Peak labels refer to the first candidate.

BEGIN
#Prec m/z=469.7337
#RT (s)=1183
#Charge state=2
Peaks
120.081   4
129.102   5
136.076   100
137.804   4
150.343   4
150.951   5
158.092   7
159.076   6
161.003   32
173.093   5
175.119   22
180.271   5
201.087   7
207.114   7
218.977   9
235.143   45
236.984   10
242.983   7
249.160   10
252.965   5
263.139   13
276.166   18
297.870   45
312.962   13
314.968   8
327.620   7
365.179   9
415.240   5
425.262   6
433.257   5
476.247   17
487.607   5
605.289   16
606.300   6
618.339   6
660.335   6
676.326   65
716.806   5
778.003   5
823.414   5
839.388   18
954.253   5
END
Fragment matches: imm(Y) (136.08) | y1-NH3 (158.09) | int. AE-CO (173.09) | y1 (175.12) | int. AE (201.09) | a2 (235.14) | b2 (263.14) | y2 (276.17) | y4 (476.25) | y5 (605.29) | y6 (676.33) | y7 (839.39)
Sequences that fit:
1) VYAEAETR - very strong, 99%
Mods: none
Elemental formula: C40H63N11O15
Calculated mass: 937.4505 Da
Precursor error: +2.5 ppm
Backbone bonds with an ion: 6 of 7
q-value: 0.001
Observed mass: 937.453 Da

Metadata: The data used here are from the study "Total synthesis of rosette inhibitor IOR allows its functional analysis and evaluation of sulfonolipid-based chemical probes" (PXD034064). Protein digestion was performed with trypsin.